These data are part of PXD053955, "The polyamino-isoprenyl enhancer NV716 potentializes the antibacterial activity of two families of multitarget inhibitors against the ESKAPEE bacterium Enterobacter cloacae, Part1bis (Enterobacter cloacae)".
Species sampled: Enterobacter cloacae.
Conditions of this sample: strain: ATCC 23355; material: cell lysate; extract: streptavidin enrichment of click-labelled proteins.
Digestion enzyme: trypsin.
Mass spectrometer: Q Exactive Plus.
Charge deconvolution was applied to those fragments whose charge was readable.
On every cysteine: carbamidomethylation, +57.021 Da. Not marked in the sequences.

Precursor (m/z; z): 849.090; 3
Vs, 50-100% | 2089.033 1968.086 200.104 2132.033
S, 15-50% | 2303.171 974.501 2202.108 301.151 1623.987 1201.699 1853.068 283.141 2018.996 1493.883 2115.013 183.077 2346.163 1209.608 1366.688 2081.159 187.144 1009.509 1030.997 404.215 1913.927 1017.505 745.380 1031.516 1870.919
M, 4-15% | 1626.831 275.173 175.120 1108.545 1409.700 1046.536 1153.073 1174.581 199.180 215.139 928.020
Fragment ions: [(275.173, "y3 +AGK"), (404.215, "y4 +E"), (1409.700, "y13"), (1913.927, "y17"), (1030.997, "y18 2+ +F"), (2132.033, "y19 +A"), (2346.163, "y21 +TI"), (200.104, "b2 +AQ"), (301.151, "b3 +T"), (2115.013, "y19-NH3"), (183.077, "b2-NH3"), (283.141, "b3-H2O")]
ID: AQTIAFEDFITYK(carb)GEQGAKEAGK
Confidence in the match: 25%
Other possibilities: AQTIAFEDFITYKGEQGAK(carb)EAGK (10%)
Precursor neutral mass: 2544.248 Da